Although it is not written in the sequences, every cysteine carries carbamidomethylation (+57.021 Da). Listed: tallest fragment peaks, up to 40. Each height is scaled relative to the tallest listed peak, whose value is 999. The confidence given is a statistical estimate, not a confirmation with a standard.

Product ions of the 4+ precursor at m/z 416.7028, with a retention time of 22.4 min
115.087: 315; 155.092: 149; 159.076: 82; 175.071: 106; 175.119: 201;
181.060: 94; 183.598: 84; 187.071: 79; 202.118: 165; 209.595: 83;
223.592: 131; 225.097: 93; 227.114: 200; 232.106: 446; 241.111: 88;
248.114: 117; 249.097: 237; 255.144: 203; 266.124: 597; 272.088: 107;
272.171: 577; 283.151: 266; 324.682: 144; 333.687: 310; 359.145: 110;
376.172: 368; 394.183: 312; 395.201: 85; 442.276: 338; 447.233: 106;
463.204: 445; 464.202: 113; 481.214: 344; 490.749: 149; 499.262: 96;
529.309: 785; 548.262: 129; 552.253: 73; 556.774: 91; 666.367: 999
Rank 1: HQQSADSSR(+0.98)HSGIPR
Confidence in the match: probable
Modifications: citrullination on R9; Formula: C66H106N26O25; Error: -0.1 ppm; Bond coverage: 10 of 14; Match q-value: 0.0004; Protein match: Filaggrin (FLG, P20930); Taxon: Homo sapiens; Order not fixed by the main ion series: H1-Q2, S7-R9, G12-I13
Assigned peaks: SA internal at 159.076, SS internal at 175.071, y1 at 175.119, AD internal at 187.071, HS internal at 225.097, b4-H2O(2+) at 232.106, b4(2+) at 241.111, b2-H2O at 248.114, b2-NH3 at 249.097, y2-NH3 at 255.144, b2 at 266.124, y2 at 272.171, y6-H2O(2+) at 324.682, y6(2+) at 333.687, b3-H2O at 376.172, b3 at 394.183, y11(3+) at 395.201, y4 at 442.276, y8-NH3(2+) at 447.233, b4-H2O at 463.204, b4 at 481.214, y9-NH3(2+) at 490.749, y9(2+) at 499.262, y5 at 529.309, y10-NH3(2+) at 548.262, b5 at 552.253, y10(2+) at 556.774, y6 at 666.367

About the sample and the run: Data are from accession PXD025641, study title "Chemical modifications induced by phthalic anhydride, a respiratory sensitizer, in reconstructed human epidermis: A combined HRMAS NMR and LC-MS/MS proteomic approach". The sample under study is from Homo sapiens. Recorded for this sample: material: reconstructed human epidermis; treatment: phthalic anhydride (13C). Peptides were generated by digestion with trypsin. Acquired on Q Exactive HF.